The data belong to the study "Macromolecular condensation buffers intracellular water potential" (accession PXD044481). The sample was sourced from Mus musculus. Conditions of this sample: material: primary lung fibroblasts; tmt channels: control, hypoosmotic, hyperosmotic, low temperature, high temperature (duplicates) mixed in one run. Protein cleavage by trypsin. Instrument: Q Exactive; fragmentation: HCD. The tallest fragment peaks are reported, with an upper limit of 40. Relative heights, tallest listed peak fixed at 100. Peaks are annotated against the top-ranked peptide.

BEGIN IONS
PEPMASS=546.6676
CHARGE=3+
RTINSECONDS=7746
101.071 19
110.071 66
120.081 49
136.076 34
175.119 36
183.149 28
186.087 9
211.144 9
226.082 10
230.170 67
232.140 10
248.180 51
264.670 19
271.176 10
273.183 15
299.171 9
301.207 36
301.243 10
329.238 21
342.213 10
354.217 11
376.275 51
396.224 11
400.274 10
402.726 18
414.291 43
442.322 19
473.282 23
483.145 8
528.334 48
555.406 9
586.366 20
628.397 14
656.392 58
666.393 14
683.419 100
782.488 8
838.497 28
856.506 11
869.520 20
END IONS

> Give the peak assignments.
101.071 is imm Q, 175.119 is y1, 183.149 is internal PL-28, 186.087 is internal GQ, 211.144 is internal PL, 230.170 is whole tag, 271.176 is y2-17, 299.171 is internal LGQ, 301.207 is b1, 342.213 is y6(2+), 396.224 is internal PLGQ, 414.291 is b2, 473.282 is y4, 528.334 is b3, 586.366 is y5, 628.397 is a4, 656.392 is b4, 666.393 is y6-17, 683.419 is y6, 782.488 is y7, 838.497 is b6-18, 856.506 is b6, 869.520 is y8

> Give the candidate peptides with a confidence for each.
[TMT6plex]-ALNQLSVPLGQLR
ID confidence: 0.99